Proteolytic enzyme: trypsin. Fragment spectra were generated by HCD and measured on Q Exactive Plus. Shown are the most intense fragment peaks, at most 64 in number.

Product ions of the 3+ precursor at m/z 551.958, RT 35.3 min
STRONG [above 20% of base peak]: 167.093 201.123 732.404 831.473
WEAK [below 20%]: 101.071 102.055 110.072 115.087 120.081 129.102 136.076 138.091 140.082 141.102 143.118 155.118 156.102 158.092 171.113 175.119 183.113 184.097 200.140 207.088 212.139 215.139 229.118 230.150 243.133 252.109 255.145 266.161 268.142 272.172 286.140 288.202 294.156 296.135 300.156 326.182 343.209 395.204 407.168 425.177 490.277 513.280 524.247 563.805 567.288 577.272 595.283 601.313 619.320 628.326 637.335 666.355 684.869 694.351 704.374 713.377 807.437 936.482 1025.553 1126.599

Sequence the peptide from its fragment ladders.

Since the precursor at m/z 551.958 has charge 3+, its neutral mass is 1652.852 Da.

y series (read from the C-terminus; start 19.018, water plus a proton):
y1 175.119: +156.101 = R
y2 272.172: +97.053 = P
y3 343.209: +71.037 = A
y4 490.277: +147.068 = F
y5 619.320: +129.043 = E
y6 732.404: +113.084 = L/I
y7 831.473: +99.069 = V
y8 1025.553: +194.080 = H(+57.02)
y9 1126.599: +101.046 = T
Intact peptide (MH+) less the final y ion: 527.26 = an open gap

b ions, from the N-terminus, starting at a proton (1.007):
b2 229.118: +228.111 = perhaps D + L/I, or E + V, or M + P (order unknown)
b3 286.140: +57.022 = G

Given the precursor mass, the b ion at 286.140 and the y ion at 1126.599 break bonds that are 242.13 apart: perhaps E + L/I, or K + N (order unknown)

Combined: <228.111>G<242.13>TH(cam)VLEFAPR. These steps give only the mass of each gap. Leu and Ile weigh the same, so both are written L.

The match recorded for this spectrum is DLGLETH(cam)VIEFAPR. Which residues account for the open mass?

The gap of 228.111 is DL, calculated 228.111.
The gap of 242.13 is LE, calculated 242.127.
The whole peptide comes to 1652.852 Da, against 1652.852 measured.

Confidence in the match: very likely, 90%
Annotation: 102.055 (E immonium) | 110.072 (H immonium) | 120.081 (F immonium) | 143.118 (internal-LG-28) | 158.092 (y(1)-17) | 171.113 (internal-LG) | 175.119 (y(1)) | 201.123 (a(2)) | 215.139 (internal-LE-28) | 229.118 (b(2)) | 243.133 (internal-LE) | 255.145 (y(2)-17) | 266.161 (internal-H(cam)V-28) | 268.142 (internal-TH(cam)-28) | 272.172 (y(2)) | 286.140 (b(3)) | 294.156 (internal-H(cam)V) | 296.135 (internal-TH(cam)) | 300.156 (internal-GLE) | 326.182 (y(3)-17) | 343.209 (y(3)) | 395.204 (internal-TH(cam)V) | 407.168 (internal-ETH(cam)-18) | 425.177 (internal-ETH(cam)) | 490.277 (y(4)) | 513.280 (y(8)^2) | 524.247 (internal-ETH(cam)V) | 563.805 (y(9)^2) | 601.313 (y(5)-18) | 619.320 (y(5)) | 628.326 (y(10)^2) | 684.869 (y(11)^2) | 704.374 (y(12)-18^2) | 713.377 (y(12)^2) | 732.404 (y(6)) | 831.473 (y(7)) | 1025.553 (y(8)) | 1126.599 (y(9))